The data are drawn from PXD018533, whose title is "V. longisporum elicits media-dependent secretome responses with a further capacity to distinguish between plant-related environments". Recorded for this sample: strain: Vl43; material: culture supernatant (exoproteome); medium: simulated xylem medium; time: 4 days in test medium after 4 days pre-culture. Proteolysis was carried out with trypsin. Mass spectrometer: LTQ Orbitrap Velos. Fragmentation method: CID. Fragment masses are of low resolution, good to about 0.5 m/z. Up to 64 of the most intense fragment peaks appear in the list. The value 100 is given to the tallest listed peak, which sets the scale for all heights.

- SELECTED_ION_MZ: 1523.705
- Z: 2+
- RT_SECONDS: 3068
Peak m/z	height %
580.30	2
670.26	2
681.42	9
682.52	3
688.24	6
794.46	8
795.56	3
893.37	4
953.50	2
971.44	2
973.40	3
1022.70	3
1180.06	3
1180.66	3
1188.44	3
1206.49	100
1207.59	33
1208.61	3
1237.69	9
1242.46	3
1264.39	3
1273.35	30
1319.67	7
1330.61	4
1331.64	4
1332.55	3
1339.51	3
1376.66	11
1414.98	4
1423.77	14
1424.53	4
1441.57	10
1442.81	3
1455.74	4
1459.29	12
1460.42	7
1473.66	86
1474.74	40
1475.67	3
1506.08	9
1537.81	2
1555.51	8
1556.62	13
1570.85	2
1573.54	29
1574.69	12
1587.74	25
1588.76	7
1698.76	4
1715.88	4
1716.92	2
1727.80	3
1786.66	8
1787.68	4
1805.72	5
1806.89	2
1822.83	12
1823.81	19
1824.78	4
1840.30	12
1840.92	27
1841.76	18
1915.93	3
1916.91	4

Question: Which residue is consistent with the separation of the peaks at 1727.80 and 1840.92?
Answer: The gap is 113.12, which matches leucine or isoleucine (L/I), residue mass 113.08.

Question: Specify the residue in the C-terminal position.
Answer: Lysine, written K.

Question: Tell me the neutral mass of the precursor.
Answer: 3045.395 Da = 2 × (m/z − 1.00728).

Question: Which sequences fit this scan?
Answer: {"LSGEDADGLLC[+57.0215]EAQNPGLPSEVITC[+57.0215]GESK": 0.99}

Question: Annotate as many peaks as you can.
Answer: 1206.49 y11; 1473.66 y14; 1474.74 y14 isotope; 1207.59 y11 isotope; 1273.35 y24^2; 1573.54 b15; 1840.92 b18; 1587.74 y15; 1823.81 b18-NH3; 1841.76 b18 isotope; 1423.77 y27^2; 1556.62 b15-NH3; 1574.69 b15 isotope; 1822.83 b18-H2O; 1376.66 y13; 1441.57 b14-H2O; 1237.69 y23^2; 681.42 y6; 1786.66 y17; 1555.51 b15-H2O; 1588.76 y15 isotope; 1319.67 y12; 688.24 b7; 893.37 y8; 1455.74 y14-H2O; 1715.88 y16; 1330.61 y25^2; 1824.78 b18-NH3 isotope; 1787.68 y17 isotope; 1916.91 y18 isotope; 1698.76 y16-NH3; 1180.06 y22^2; 682.52 y6 isotope; 1242.46 b12-H2O; 1915.93 y18; 1188.44 y11-H2O; 1727.80 b17; 1716.92 y16 isotope; 670.26 b7-H2O; 971.44 b10; 953.50 b10-H2O; 580.30 y5